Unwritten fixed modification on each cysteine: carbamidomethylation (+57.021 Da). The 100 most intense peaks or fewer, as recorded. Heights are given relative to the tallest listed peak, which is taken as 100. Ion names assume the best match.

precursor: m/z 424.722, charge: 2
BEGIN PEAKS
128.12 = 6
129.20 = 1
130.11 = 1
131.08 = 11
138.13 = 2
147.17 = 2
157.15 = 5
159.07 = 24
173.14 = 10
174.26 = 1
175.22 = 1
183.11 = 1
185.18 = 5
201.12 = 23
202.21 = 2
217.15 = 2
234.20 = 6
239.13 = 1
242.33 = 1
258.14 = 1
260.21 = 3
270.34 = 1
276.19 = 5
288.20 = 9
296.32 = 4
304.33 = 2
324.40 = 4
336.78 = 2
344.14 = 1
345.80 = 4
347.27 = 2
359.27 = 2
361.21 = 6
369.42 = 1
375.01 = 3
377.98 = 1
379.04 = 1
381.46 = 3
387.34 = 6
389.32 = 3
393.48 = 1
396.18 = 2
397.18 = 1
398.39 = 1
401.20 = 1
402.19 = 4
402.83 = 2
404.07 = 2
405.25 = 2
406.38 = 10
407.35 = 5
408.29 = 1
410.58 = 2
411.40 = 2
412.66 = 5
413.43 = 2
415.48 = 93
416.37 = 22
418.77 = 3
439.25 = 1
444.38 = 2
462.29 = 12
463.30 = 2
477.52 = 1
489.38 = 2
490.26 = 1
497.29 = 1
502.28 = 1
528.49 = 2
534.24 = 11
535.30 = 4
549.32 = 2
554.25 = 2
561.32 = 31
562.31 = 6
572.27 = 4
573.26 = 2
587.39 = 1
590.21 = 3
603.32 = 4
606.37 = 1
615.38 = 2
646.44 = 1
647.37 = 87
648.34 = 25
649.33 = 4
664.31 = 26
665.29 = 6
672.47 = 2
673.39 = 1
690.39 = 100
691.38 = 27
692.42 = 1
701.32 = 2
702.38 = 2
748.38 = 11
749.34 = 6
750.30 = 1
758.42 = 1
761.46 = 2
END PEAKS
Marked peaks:
ion	m/z
y2 +SK	234.20
y3 +I	347.27
y4 +D	462.29
y5 +V	561.32
y6 +E	690.39
y6^2+	345.80
y7 +A	761.46
b2 +SA	159.07
b3 +E	288.20
b4 +V	387.34
a2	131.08
a3	260.21
prec-H2O^2+	415.48
y4 isotope	463.30
y5 isotope	562.31
y6 isotope	691.38
ID: SAEVDISK
ID confidence: 99%
Modified residues: none | Elemental formula: C35H61N9O15 | Intensity explained: 46% | Cleavages seen: 6 of 7 | Residues whose order the peaks leave open: S7-K8

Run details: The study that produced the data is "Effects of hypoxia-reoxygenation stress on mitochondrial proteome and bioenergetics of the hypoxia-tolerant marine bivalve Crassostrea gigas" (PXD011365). Organism(s): Magallana gigas. The sample: material: gill mitochondria; extract: phosphoprotein-enriched mitochondrial proteins. The peptides result from digestion with trypsin. The fragment scans are low resolution (about ±0.5 m/z).